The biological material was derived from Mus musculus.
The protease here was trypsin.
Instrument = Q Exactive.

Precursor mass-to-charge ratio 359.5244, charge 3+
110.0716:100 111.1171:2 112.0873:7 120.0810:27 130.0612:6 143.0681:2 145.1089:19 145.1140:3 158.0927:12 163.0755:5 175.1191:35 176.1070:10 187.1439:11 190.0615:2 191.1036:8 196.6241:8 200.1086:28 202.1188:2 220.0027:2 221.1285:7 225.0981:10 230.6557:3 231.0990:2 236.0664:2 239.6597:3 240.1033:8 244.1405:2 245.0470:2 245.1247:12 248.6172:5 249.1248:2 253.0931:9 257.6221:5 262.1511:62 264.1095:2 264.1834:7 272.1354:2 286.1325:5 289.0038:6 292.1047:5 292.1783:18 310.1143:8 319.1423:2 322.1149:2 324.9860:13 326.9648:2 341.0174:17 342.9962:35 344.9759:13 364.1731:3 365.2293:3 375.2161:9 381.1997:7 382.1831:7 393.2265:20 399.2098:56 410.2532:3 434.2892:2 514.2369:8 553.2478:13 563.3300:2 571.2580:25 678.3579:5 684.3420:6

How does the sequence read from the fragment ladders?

The precursor at m/z 359.5244 with charge 3+ has a neutral mass of 1075.551 Da.

Take water plus a proton (19.018) as the start and read the y series from the C-terminus:
y1 175.1191: +156.1013 = R
y2 262.1511: +87.0320 = S
y3 399.2098: +137.0587 = H
y4 514.2369: +115.0271 = D
y5 571.2580: +57.0211 = G
y6 684.3420: +113.0840 = L/I
Spacing between the final y ion and MH+: 392.22 = a gap consistent with F + T, after taking off the terminal +144.10

b series, read from the N-terminus, beginning at a proton (1.007):
b1 292.1783: +291.1710 = F with the terminal +144.10
b2 393.2265: +101.0482 = T
b4 563.3300: +170.1035 = a gap consistent with A + V, or G + L/I
b5 678.3579: +115.0279 = D
What remains between the final b ion and the whole peptide (MH+, less water)? 380.19 = a gap of unknown composition

The matched sequence, (+144.10)-FTIGDHSR, has a theoretical mass of 1075.553 Da. The ladders do not distinguish L from I.

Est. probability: 99%
Assignments:
* 110.0716 = immonium H
* 262.1511 = y2+
* 399.2098 = y3+
* 175.1191 = y1+
* 200.1086 = y3++
* 120.0810 = immonium F
* 571.2580 = y5+
* 393.2265 = b2+
* 145.1089 = tag ion
* 292.1783 = b1+
* 553.2478 = y5-H2O+
* 245.1247 = y2-NH3+
* 158.0927 = y1-NH3+
* 225.0981 = internal-HS
* 375.2161 = b2-H2O+
* 253.0931 = internal-DH
* 310.1143 = internal-GDH
* 191.1036 = y3-H2O++
* 514.2369 = y4+
* 382.1831 = y3-NH3+
* 264.1834 = a1+
* 112.0873 = immonium R-NH3
* 381.1997 = y3-H2O+
* 684.3420 = y6+
* 678.3579 = b5+
* 248.6172 = y4-H2O++
* 286.1325 = y5++
* 257.6221 = y4++
* 365.2293 = a2+
* 244.1405 = y2-H2O+
* 563.3300 = b4+